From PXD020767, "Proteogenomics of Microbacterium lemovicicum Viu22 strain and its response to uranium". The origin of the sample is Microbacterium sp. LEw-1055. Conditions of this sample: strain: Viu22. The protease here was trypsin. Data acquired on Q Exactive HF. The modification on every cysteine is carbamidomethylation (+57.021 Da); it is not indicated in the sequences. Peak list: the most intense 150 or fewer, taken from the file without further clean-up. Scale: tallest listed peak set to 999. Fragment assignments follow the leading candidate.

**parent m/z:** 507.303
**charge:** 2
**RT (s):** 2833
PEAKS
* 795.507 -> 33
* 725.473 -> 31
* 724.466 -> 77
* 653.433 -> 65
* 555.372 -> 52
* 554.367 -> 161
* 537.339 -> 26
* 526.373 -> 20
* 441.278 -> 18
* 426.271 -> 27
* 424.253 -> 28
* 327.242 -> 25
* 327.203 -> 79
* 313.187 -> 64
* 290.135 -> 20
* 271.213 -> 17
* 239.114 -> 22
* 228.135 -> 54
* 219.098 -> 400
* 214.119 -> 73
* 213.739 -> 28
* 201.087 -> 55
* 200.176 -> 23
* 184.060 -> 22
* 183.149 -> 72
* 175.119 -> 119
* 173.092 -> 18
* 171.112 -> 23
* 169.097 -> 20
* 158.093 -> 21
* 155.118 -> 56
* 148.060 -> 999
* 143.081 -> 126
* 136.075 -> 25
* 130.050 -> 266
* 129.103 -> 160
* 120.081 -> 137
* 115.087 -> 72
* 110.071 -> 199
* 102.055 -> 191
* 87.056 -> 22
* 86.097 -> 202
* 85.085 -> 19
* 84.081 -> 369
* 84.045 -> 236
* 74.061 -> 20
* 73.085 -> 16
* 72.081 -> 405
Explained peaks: 72.081 imm. V, 73.085 imm. V iso1, 84.045 imm. E-H2O, 84.081 imm. K-NH3, 85.085 imm. K-NH3 iso1, 86.097 imm. L/I, 87.056 imm. N, 102.055 imm. E, 115.087 int. AA-CO, 130.050 y1-H2O, 143.081 int. AA, 148.060 y1, 171.112 int. VA, 200.176 a2, 201.087 y2-H2O, 214.119 int. VN, 219.098 y2, 228.135 int. NI, 290.135 y3, 313.187 int. VVN, 327.203 int. VNI, 327.242 b3, 424.253 b4-NH3, 426.271 int. VVNI, 441.278 b4, 526.373 a5, 537.339 b5-NH3, 554.367 b5, 555.372 b5 iso1, 653.433 b6, 724.466 b7, 725.473 b7 iso1, 795.507 b8
Peptide call: KVVNIVAAAE
Confidence: 99%
Chemical formula: C45H80N12O14
Backbone bonds with an ion: 7 of 9
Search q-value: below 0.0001
Observed mass: 1012.591 Da
Order not shown by the fragments: K1-V3